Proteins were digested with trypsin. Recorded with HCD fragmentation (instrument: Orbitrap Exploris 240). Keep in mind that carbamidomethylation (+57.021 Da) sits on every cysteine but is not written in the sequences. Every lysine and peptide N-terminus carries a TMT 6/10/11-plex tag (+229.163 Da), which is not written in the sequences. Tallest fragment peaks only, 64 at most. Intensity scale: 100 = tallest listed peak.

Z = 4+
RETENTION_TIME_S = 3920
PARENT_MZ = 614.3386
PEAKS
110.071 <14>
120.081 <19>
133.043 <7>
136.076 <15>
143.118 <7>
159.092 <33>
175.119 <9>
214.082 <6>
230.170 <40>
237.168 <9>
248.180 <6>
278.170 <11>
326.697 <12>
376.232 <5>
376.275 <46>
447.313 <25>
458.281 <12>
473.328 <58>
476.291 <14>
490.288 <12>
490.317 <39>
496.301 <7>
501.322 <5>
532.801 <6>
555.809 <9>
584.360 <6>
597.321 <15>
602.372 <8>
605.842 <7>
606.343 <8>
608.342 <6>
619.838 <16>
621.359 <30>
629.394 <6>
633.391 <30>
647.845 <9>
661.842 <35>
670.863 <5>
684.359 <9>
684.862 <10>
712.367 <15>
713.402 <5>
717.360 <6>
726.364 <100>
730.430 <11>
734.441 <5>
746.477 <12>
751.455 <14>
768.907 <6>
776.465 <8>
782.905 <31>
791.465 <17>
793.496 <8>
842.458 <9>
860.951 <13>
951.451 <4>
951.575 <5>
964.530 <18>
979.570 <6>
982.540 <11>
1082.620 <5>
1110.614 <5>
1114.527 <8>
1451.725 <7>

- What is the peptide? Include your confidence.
  FRSETITEEELVGLMNK
Confidence: 0.99
Other possibilities: -

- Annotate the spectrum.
  * 726.364 = b10²⁺
* 376.275 = y1
* 230.170 = intact tag
* 490.317 = y2
* 661.842 = b9²⁺
* 782.905 = b11²⁺
* 621.359 = y3
* 120.081 = immonium F
* 791.465 = y5
* 597.321 = b8²⁺
* 860.951 = b13²⁺
* 1451.725 = b10
* 532.801 = b7²⁺
* 717.360 = b10-H2O²⁺
* 734.441 = y4

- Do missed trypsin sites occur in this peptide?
  Cleavage did not occur after R2; the total is 1.

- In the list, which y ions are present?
  y1, y2, y3, y4 and y5.

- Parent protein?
  Carbonyl reductase [NADPH] 1 (Cbr1, P48758), residues 158 to 174; it is shared, with other genes numbering 1.

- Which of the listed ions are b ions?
  b7, b8, b9, b10, b11 and b13.